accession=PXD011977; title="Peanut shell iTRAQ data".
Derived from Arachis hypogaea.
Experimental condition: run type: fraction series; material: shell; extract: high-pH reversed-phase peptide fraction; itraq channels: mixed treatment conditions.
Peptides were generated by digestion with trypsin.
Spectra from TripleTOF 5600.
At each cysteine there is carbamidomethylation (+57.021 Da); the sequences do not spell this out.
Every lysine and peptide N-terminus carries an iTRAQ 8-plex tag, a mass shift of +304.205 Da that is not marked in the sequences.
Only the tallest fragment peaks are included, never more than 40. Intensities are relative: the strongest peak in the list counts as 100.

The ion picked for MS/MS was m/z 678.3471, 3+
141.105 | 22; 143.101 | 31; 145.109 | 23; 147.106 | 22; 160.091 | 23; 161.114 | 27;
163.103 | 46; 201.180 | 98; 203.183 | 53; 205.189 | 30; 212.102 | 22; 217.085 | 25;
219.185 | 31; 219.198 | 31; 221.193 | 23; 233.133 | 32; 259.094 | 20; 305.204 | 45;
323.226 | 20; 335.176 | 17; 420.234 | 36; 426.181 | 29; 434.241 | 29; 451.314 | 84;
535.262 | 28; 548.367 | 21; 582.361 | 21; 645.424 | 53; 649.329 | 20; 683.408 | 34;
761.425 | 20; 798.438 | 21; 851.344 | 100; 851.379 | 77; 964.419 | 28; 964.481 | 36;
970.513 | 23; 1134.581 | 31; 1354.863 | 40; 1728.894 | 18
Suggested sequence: DDNSDIVATDTMK
Est. probability: 0.99
Chemical formula: C70[13C]14H141N21[15N]2O32S; Error: -2.4 ppm; Cleavages seen: 8 of 12; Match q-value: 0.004; Neutral mass: 2032.019 Da
What each peak is: b1 420.23; y1 451.31; b2 535.26; y2 582.36; y3 683.41; y4 798.44; b5 851.38; y6 970.51